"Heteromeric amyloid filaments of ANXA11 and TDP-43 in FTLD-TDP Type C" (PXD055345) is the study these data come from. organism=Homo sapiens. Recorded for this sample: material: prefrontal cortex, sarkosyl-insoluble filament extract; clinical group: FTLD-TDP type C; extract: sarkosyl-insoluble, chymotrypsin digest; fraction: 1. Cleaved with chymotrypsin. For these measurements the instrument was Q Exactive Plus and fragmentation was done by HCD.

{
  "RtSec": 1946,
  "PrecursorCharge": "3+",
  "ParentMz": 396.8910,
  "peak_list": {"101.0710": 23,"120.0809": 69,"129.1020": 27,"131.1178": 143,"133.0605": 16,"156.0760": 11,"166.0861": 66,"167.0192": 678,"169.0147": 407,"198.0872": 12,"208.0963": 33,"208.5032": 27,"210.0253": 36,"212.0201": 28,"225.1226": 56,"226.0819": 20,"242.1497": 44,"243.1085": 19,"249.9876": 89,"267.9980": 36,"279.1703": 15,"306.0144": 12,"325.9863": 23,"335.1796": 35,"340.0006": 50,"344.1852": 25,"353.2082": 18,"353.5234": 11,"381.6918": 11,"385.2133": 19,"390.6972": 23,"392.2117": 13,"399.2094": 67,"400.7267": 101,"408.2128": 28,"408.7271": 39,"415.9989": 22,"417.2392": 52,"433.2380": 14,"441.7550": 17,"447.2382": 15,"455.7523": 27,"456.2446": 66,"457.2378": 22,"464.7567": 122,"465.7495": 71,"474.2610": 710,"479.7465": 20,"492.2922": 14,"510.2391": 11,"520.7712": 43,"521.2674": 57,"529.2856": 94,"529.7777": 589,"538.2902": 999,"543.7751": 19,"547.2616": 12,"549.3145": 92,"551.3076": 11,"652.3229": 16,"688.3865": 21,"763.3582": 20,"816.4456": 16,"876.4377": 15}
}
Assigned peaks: 166.0861 -> y1 +F, 279.1703 -> y2 +I, 492.2922 -> y4 +GR, 549.3145 -> y5 +G, 353.2082 -> y6++ +R, 417.2392 -> y7++ +Q, 474.2610 -> y8++ +N, 538.2902 -> y9++ +Q, 242.1497 -> b2 +LQ, 455.7523 -> b8++, 688.3865 -> y6-NH3, 816.4456 -> y7-NH3, 408.7271 -> y7-NH3++, 465.7495 -> y8-NH3++, 529.7777 -> y9-NH3++, 225.1226 -> b2-NH3, 447.2382 -> b8-NH3++, 243.1085 -> int(QN), 399.2094 -> int(NQR), 101.0710 -> Q immonium, 120.0809 -> F immonium
Peptide: LQNQRGGRIF, 99%
Chemical formula: C51H85N19O14
Cleavages seen: 8 of 9
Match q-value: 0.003
Species: Homo sapiens
Precursor neutral mass: 1187.651 Da
Termini: one end was not made by the enzyme
Stretches of unproven order: G7-R8